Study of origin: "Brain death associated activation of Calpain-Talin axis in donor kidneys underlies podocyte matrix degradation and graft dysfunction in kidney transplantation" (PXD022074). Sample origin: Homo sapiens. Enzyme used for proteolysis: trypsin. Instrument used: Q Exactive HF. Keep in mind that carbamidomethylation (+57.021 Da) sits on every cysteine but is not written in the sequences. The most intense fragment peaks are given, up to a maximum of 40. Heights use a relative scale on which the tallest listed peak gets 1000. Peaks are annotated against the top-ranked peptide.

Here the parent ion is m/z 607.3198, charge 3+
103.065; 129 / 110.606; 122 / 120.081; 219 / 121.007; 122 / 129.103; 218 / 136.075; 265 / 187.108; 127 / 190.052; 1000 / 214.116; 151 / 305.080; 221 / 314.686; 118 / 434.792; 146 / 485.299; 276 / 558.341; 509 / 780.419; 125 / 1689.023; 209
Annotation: 558.34 -> y4+ | 485.30 -> y8++ | 190.05 -> b1+ | 305.08 -> b2+ | 129.10 -> y1-H2O+ | 187.11 -> int(VS) | 120.08 -> imm F
Putative IDs:
#1 [+42.0106]-M[+15.9949]DVSGVGFPSKVPWKK | very likely
Modified residues: acetylation on the N-terminus and oxidation on M1 | Elemental formula: C84H130N20O23S | Precursor mass error: +2.0 ppm | Share of listed intensity explained: 65% | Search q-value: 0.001